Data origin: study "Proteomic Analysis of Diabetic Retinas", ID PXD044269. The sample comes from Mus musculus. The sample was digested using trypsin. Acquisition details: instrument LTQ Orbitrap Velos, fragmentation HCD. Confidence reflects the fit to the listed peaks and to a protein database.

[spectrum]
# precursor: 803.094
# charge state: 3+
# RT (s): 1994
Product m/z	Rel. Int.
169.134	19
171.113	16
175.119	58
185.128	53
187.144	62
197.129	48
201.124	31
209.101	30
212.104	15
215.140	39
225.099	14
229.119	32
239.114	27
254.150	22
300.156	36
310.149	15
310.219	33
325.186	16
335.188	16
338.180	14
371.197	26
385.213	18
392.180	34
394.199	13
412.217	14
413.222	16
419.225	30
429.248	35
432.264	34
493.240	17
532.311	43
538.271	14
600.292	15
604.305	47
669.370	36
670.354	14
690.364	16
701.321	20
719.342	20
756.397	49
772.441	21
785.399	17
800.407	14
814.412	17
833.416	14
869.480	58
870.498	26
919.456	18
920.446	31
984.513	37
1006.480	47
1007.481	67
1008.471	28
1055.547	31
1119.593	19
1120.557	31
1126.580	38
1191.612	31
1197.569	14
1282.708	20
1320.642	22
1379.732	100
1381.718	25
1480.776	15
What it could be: {"LTLYDIAHTPGVAADLSHIE[Methyl]TR": "85%"}
PTMs: methylation on E20 | Elemental formula: C107H171N29O34 | Calculated mass: 2406.2543 Da | Protein: Malate dehydrogenase, mitochondrial (Mdh2, P08249) | Position in protein: 53-74 | Taxon: Mus musculus | Precursor neutral mass: 2406.260 Da | Order not fixed by the main ion series: L1-T2, L3-H8, P10-V12, E20-T21
Peak labels: y13 (1379.732); a2 (187.144); y1 (175.119); y7 (869.480); y6 (756.397); b2-H2O (197.129); y4 (532.311); b2 (215.140); y10 (1126.580); y8 (984.513); internal-DIA (300.156); y5 (669.370); internal-LYD (392.180); y9 (1055.547); y3 (419.225); internal-PGV (254.150); y13++ (690.364); y5++ (335.188); internal-PGVA (325.186); internal-AHT (310.149); y14 (1480.776); internal-LSH (338.180); y15-H2O++ (800.407)